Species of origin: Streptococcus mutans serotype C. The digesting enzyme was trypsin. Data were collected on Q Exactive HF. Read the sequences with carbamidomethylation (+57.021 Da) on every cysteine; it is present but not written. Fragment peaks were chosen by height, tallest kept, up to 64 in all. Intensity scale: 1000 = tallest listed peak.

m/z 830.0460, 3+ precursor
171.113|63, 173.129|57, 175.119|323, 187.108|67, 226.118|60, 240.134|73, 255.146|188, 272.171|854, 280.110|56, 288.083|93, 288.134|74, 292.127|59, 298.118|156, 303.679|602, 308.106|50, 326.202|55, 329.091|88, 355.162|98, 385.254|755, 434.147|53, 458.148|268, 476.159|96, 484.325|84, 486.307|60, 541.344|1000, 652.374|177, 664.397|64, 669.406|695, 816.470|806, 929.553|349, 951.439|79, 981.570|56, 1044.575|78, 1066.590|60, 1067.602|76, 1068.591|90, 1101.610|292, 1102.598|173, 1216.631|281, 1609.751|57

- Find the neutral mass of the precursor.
  M = (m/z − 1.00728) × 3 = 2487.116 Da.

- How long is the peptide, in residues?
  It contains 22 residues.

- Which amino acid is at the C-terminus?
  Arginine (R)

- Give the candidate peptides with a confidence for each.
  * EWCFGSLDGGYDGDLFQGVLPR: high, 99%

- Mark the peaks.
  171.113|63 unknown, 173.129|57 unknown, 175.119|323 y1, 187.108|67 unknown, 226.118|60 unknown, 240.134|73 unknown, 255.146|188 y2-NH3, 272.171|854 y2, 280.110|56 CF-CO internal, 288.083|93 DGD internal, 288.134|74 a2, 292.127|59 FGS internal, 298.118|156 b2-H2O, 303.679|602 unknown, 308.106|50 CF internal, 326.202|55 unknown, 329.091|88 unknown, 355.162|98 unknown, 385.254|755 y3, 434.147|53 unknown, 458.148|268 b3-H2O, 476.159|96 b3, 484.325|84 y4, 486.307|60 unknown, 541.344|1000 y5, 652.374|177 y6-NH3, 664.397|64 unknown, 669.406|695 y6, 816.470|806 y7, 929.553|349 y8, 951.439|79 unknown, 981.570|56 unknown, 1044.575|78 y9, 1066.590|60 unknown, 1067.602|76 unknown, 1068.591|90 unknown, 1101.610|292 y10, 1102.598|173 unknown, 1216.631|281 y11, 1609.751|57 unknown